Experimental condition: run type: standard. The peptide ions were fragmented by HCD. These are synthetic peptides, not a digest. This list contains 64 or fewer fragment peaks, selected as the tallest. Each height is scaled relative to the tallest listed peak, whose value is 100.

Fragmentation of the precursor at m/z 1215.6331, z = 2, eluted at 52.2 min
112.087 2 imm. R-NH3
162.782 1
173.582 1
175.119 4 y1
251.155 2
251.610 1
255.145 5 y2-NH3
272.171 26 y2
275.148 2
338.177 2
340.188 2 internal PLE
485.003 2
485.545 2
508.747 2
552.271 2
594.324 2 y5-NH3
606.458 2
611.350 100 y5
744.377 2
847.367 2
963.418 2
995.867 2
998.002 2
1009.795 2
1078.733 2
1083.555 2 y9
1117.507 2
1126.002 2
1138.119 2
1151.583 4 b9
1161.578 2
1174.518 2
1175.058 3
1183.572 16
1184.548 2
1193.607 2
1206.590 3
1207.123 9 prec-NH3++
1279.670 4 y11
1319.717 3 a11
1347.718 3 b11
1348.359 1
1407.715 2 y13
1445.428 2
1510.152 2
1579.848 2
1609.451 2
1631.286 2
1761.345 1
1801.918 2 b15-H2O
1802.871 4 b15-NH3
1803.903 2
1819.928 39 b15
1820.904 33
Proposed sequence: RYLYQWLGAPVPYPDPLEPR
Probability correct: 90%
Not ruled out: none close
Mods: none | Monoisotopic mass: 2429.2532 Da | Precursor error: -0.6 ppm | Intensity explained: 66% | Bonds covered: 6 of 19 | Neutral mass: 2429.252 Da | Residues whose order the peaks leave open: R1-L7, G8-A9, P10-V11, P12-D15, P16-E18